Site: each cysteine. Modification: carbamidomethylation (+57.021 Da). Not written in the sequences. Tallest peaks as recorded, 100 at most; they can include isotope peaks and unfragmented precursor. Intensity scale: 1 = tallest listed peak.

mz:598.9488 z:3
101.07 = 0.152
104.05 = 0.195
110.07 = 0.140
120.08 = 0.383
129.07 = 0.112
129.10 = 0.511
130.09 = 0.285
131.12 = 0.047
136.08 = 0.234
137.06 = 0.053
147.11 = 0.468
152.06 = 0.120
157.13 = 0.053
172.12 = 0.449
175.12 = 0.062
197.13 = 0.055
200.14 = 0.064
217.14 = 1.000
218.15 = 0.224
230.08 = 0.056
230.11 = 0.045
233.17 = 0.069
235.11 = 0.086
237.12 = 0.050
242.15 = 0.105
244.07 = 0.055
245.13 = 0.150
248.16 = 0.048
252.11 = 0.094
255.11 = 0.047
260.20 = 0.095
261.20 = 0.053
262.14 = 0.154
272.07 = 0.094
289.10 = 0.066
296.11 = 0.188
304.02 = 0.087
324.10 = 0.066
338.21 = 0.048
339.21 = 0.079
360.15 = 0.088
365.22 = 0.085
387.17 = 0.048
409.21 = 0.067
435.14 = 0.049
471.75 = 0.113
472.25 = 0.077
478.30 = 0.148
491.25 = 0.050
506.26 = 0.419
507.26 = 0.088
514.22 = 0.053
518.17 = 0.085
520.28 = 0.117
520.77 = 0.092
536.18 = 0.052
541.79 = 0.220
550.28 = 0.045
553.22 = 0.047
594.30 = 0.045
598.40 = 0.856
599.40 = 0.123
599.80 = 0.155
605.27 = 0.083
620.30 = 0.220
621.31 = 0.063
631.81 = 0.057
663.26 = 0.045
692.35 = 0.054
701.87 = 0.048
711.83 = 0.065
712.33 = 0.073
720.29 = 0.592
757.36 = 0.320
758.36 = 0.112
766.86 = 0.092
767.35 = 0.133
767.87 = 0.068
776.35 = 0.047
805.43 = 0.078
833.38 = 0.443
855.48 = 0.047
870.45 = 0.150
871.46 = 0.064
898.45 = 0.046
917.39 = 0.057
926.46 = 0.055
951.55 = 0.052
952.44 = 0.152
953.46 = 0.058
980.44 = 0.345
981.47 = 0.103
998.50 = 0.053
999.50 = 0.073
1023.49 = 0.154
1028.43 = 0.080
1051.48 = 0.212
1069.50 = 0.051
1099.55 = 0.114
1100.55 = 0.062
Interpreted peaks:
ion	m/z
y1	147.11
y2	262.14
y3	409.21
y4	506.26
y5	620.30
y6	757.36
y7	870.45
y8	998.50
y9	1099.55
y9 2+	550.28
y10 2+	631.81
y11 2+	711.83
b2	245.13
b12 2+	767.35
y1-H2O	129.10
y1-NH3	130.09
y8-NH3	981.47
y8-NH3 2+	491.25
y12-H2O 2+	766.86
a2	217.14
internal-PFD	360.15
imm. Q	101.07
imm. M	104.05
imm. H	110.07
imm. F	120.08
imm. Y	136.08
y4 iso1	507.26
y11 2+ iso1	712.33
y6 iso1	758.36
y7 iso1	871.46
y9 iso1	1100.55
Call: MLQCYTQIHNPFDK [99%]
Molecular formula: C79H119N21O23S2
Theoretical neutral mass: 1793.8229 Da
Error: +0.9 ppm
Matched intensity: 43%
Cleavages seen: 12 of 13
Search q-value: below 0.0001
Source protein: Cell division protein (tou1, A0AAI8MP81)
Protein positions: 161-174
Organism: Helicobacter cinaedi
Residues the ladder does not order: M1-L2

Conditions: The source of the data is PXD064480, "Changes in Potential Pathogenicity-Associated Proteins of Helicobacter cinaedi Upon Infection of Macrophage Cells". The sample material stems from Helicobacter cinaedi CCUG 18818 = ATCC BAA-847. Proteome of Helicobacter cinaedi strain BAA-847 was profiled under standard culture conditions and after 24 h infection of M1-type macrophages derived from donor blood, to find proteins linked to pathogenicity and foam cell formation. Recorded for this sample: strain: ATCC BAA-847. Digestion of the proteins employed trypsin. MS instrument: Q Exactive HF.